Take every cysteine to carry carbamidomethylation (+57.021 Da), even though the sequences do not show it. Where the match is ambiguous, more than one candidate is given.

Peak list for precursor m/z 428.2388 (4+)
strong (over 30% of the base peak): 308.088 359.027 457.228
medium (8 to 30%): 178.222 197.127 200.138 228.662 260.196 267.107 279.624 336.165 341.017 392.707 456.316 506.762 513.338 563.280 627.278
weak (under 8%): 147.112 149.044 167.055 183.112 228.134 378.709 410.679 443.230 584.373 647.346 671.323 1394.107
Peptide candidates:
- HEPGHLIEVNAGPVLK (0.99)
Mods: none; Chemical formula: C77H124N22O22; Monoisotopic mass: 1708.9261 Da; Matched intensity: 38%; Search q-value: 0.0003; Protein match: Probable M18 family aminopeptidase 2 (apeB, I7FLC6); Location: 315-330; Species: Mycolicibacterium smegmatis; Order not fixed by the main ion series: H1-E2, P3-H5, P13-V14
Matched peaks: y1 at 147.112, y4²⁺ at 228.662, y2 at 260.196, b2 at 267.107, b5²⁺ at 279.624, b6²⁺ at 336.165, b7²⁺ at 392.707, y4 at 456.316, b8²⁺ at 457.228, b9²⁺ at 506.762, y5 at 513.338, y6 at 584.373, internal PGHLIE at 647.346, b6 at 671.323

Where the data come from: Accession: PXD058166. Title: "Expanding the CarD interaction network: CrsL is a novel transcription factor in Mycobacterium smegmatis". The sample analysed here came from Mycolicibacterium smegmatis. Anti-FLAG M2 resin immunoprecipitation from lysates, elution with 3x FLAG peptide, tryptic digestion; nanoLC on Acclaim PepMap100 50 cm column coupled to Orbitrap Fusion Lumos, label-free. Recorded for this sample: material: cells; genotype: ApeB-FLAG; treatment: anhydrotetracycline induction; dose: 10 ng/mL anhydrotetracycline; time: exponential phase (6 h); medium: Middlebrook 7H9 with 0.2% glycerol and 0.05% Tween 80; extract: anti-FLAG immunoprecipitation eluate. Proteins were proteolysed with trypsin. Recorded with HCD fragmentation (instrument: Orbitrap Fusion Lumos).